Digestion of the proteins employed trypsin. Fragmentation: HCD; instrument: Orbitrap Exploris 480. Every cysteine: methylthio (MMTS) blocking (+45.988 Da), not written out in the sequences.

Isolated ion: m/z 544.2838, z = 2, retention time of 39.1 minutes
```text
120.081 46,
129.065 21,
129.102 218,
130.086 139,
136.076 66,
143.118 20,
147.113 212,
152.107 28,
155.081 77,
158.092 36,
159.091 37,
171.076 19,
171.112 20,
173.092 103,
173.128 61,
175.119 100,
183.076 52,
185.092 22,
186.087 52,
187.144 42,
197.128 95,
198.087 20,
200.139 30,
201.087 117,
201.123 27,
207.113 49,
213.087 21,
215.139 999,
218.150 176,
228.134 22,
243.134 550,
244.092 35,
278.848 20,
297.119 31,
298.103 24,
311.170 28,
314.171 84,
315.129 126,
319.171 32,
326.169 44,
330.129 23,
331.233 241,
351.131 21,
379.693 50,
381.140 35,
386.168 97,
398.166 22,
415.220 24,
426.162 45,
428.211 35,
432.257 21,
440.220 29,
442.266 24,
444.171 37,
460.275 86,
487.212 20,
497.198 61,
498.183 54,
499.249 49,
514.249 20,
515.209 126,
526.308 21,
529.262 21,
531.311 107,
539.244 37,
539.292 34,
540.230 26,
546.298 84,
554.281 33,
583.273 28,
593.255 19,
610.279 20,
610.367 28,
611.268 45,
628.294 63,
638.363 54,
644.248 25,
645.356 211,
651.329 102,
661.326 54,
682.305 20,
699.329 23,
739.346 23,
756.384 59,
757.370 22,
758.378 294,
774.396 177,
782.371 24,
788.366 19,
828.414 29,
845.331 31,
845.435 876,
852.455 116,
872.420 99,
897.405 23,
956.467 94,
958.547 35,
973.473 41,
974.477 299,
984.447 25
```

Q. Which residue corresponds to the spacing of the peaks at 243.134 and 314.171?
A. They sit 71.037 apart, and that matches alanine (A) (residue mass 71.037).

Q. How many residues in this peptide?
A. The peptide has 10 residues.

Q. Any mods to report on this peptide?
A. No.

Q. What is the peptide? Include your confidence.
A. {"LEAENAELAK": 0.99}

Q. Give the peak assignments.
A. [(129.102, "y1-H2O"), (130.086, "y1-NH3"), (147.113, "y1"), (158.092, "NA-CO internal"), (173.092, "EA-CO internal"), (183.076, "EA-H2O internal"), (186.087, "NA internal"), (200.139, "y2-H2O"), (201.087, "EA internal"), (201.123, "y2-NH3"), (215.139, "a2"), (218.150, "y2"), (243.134, "b2"), (244.092, "EN internal"), (297.119, "AEN-H2O internal"), (314.171, "b3"), (315.129, "AEN internal"), (330.129, "EAE internal"), (331.233, "y3"), (386.168, "AENA internal"), (428.211, "NAEL internal"), (442.266, "y4-H2O"), (444.171, "EAEN internal"), (460.275, "y4"), (531.311, "y5"), (539.244, "b5-H2O"), (540.230, "b5-NH3"), (610.279, "b6-H2O"), (611.268, "b6-NH3"), (628.294, "b6"), (645.356, "y6"), (756.384, "y7-H2O"), (757.370, "y7-NH3"), (774.396, "y7"), (828.414, "y8-NH3"), (845.435, "y8"), (956.467, "y9-H2O"), (974.477, "y9")]
Apparently also in the isolation window: RPGEVVVDMPQNHR [z=3] - y1 175.119, b5 539.292, y4 554.281, b6 638.363, y5 651.329, y6 782.371, b8 852.455